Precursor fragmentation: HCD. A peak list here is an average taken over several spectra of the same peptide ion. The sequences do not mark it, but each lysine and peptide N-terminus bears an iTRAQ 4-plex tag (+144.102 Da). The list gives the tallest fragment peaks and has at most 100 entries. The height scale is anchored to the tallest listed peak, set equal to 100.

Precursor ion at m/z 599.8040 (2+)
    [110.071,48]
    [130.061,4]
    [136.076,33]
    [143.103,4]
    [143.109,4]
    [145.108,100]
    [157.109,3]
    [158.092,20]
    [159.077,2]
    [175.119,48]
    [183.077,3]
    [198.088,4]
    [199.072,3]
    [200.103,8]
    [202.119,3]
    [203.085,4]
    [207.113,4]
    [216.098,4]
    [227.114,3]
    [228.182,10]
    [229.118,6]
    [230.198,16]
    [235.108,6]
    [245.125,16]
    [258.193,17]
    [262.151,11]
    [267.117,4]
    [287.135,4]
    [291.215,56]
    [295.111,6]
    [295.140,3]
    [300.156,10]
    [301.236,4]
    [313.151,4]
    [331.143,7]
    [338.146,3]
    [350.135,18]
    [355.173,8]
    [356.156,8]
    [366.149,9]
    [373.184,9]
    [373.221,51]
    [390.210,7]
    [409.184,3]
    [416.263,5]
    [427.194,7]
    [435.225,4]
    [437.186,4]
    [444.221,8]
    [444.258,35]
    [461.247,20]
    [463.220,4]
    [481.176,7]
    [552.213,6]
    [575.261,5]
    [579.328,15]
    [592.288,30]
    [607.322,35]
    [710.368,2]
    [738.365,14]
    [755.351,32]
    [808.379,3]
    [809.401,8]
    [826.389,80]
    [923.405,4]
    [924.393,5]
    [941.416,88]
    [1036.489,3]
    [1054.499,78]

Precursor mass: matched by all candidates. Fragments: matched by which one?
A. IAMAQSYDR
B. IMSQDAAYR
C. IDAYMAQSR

C.

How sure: almost certain
Peak annotations: 145.108 -> cleaved tag | 941.416 -> y(8) | 826.389 -> y(7) | 373.221 -> b(2) | 175.119 -> y(1) | 607.322 -> b(4) | 444.258 -> b(3) | 136.076 -> immonium Y | 755.351 -> y(6) | 592.288 -> y(5) | 461.247 -> y(4) | 158.092 -> y(1)-NH3 | 350.135 -> internal DAY | 258.193 -> b(1) | 245.125 -> y(2)-NH3 | 230.198 -> a(1) | 579.328 -> a(4) | 738.365 -> b(5) | 262.151 -> y(2) | 366.149 -> internal AYM | 373.184 -> y(3)-NH3 | 200.103 -> internal AQ | 444.221 -> y(4)-NH3 | 809.401 -> b(6) | 481.176 -> internal DAYM | 390.210 -> y(3) | 331.143 -> internal MAQ | 235.108 -> internal AY | 295.111 -> internal YM | 924.393 -> y(8)-NH3 | 416.263 -> a(3) | 575.261 -> y(5)-NH3 | 216.098 -> internal QS | 267.117 -> internal YM-CO | 203.085 -> internal MA | 437.186 -> internal AYMA | 287.135 -> internal AQS | 198.088 -> internal QS-H2O | 923.405 -> y(8)-H2O | 207.113 -> internal AY-CO | 808.379 -> y(7)-H2O | 157.109 -> y(1)-H2O | 710.368 -> a(5)